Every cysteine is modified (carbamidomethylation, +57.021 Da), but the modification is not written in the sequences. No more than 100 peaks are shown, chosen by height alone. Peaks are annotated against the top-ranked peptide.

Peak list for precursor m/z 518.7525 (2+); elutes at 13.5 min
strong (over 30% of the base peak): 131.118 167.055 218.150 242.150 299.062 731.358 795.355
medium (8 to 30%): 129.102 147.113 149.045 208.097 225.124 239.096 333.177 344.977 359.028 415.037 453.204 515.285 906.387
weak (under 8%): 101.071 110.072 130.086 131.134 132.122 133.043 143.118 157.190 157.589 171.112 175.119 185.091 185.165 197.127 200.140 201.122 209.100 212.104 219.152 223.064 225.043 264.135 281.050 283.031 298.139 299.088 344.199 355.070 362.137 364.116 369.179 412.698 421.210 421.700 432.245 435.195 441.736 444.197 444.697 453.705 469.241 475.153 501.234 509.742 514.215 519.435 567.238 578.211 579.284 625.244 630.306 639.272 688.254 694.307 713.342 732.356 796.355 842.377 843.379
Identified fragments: y1 = 147.113; y2 = 218.150; y3 = 333.177; y4 = 432.245; y5 = 579.284; y6 = 694.307; y7 = 795.355; b2 = 242.150; y1-H2O = 129.102; y1-NH3 = 130.086; y2-H2O = 200.140; y2-NH3 = 201.122; y5-CH4SO = 515.285; y6-CH4SO = 630.306; y7-CH4SO = 731.358; y8-NH3 = 906.387; y8-H2O^2 = 453.204; b2-NH3 = 225.124; precursor-H2O^2 = 509.742; DM[Oxidation]V internal = 362.137; TDM[Oxidation] internal = 364.116; imm(Q) = 101.071; y2 iso1 = 219.152; y8-H2O^2 iso1 = 453.705; y7-CH4SO iso1 = 732.356; y7 iso1 = 796.355
Assignment: LQTDM[Oxidation]VDAK
ID confidence: high, 99%
Precursor mass error: -0.2 ppm; Cleavages seen: 7 of 8; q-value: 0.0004; Measured neutral mass: 1035.490 Da

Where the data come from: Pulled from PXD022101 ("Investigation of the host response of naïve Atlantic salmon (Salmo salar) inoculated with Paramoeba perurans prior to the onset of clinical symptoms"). The specimen is from Salmo salar. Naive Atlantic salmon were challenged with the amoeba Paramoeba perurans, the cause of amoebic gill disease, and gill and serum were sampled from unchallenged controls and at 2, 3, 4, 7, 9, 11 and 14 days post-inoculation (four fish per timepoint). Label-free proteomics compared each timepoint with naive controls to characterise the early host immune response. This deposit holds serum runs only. Recorded for this sample: material: blood serum. Enzymatic digestion was performed using trypsin. Acquired on Q Exactive with HCD.